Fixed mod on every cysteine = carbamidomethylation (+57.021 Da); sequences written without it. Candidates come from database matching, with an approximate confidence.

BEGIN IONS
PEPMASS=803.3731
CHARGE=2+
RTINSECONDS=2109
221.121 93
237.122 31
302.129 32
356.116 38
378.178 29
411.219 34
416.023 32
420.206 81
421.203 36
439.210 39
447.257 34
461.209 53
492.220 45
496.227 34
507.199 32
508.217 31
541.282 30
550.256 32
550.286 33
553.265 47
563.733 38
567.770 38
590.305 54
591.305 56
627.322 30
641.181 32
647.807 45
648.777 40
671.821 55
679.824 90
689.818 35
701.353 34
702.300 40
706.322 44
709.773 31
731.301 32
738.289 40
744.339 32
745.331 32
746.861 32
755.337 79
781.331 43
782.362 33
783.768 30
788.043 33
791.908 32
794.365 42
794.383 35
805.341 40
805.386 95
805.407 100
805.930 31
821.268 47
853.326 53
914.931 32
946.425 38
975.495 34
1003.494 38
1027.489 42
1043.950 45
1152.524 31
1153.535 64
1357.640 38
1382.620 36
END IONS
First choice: TFFGQGYSQGLGTDK
How sure: 80%
Peak annotations:
ion	m/z
b3-H2O	378.178
y4	420.206
y6	590.305
y7-NH3	701.353
y14-NH3^2	744.339
p-H2O^2	794.383
y8	805.407
y11	1153.535
y13	1357.640

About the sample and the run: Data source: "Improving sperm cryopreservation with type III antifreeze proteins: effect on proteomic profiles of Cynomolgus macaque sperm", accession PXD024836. Sample conditions: organism: Macaca fascicularis; material: sperm. Enzyme used for proteolysis: trypsin. Tandem mass spectra were obtained on timsTOF Pro.